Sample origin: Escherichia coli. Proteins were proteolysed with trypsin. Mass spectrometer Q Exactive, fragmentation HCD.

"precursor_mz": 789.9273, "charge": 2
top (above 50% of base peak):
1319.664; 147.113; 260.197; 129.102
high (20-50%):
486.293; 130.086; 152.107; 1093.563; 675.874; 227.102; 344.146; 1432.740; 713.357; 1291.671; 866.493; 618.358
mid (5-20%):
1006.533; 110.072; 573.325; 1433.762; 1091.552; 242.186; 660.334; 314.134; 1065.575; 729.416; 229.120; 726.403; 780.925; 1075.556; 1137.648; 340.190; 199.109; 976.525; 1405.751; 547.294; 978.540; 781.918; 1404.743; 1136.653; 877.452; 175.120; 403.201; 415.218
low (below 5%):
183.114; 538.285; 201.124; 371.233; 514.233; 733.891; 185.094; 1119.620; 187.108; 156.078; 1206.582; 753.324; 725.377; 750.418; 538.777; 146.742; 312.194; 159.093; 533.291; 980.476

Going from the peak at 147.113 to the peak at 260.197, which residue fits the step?
A residue mass of 113.084, that of leucine or isoleucine (L/I), matches the observed gap of 113.084.

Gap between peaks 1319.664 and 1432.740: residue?
A difference of 113.076 is observed; it matches leucine or isoleucine (L/I), residue mass 113.084.

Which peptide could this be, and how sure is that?
LDDVNRPK(+68.03)SPEIK
Est. probability: 99%

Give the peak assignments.
129.102  y(1)-18
130.086  y(1)-17
147.113  y(1)
185.094  internal SP
199.109  internal PE-28
201.124  a(2)
227.102  internal PE
229.120  b(2)
242.186  y(2)-18
260.197  y(2)
314.134  internal SPE
344.146  b(3)
371.233  y(3)-18
486.293  y(4)
538.285  b(9)-18^2
538.777  b(9)-17^2
573.325  y(5)
618.358  y(10)^2
660.334  b(11)^2
675.874  y(11)^2
713.357  b(6)
780.925  parent-18^2
866.493  y(7)
978.540  a(8)
1006.533  b(8)
1065.575  a(9)
1075.556  b(9)-18
1093.563  b(9)
1119.620  y(9)-17
1136.653  y(9)
1137.648  y(9) 13C
1291.671  a(11)
1319.664  b(11)
1404.743  a(12)
1405.751  a(12) 13C
1432.740  b(12)

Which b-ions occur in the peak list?
b2, b3, b6, b8, b9, b11 and b12.